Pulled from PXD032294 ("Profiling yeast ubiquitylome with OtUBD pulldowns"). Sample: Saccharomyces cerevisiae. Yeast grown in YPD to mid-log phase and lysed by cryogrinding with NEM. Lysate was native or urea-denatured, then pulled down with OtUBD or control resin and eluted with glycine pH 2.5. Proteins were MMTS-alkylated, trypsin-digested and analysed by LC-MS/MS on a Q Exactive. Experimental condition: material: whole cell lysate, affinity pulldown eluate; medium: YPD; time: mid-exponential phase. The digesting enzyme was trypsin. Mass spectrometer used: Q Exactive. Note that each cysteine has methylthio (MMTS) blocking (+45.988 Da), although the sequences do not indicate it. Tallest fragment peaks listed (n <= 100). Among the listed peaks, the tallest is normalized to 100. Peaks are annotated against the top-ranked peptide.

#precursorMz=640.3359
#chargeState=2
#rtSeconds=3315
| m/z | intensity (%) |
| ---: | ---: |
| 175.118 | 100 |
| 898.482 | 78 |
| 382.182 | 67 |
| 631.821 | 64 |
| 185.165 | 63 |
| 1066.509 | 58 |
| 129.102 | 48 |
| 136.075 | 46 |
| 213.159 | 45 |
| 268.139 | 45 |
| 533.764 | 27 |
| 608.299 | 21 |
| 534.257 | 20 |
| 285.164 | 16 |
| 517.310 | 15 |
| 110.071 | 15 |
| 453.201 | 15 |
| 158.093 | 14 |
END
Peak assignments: [(110.071, "immonium H"), (158.093, "y1-NH3"), (175.118, "y1"), (268.139, "b2"), (285.164, "y2-H2O"), (382.182, "b3"), (517.310, "y4"), (631.821, "precursor-NH3++"), (898.482, "y7")]
Call: (-17.03)-QRNPHFLTQR [probable]
Error: -0.7 ppm; Protein: Transcriptional activator of sulfur metabolism MET4 (MET4, P32389); Position in protein: 194-203; Organism: Saccharomyces cerevisiae; Precursor neutral mass: 1278.657 Da; Order not fixed by the main ion series: Q1-R2, P4-F6, L7-Q9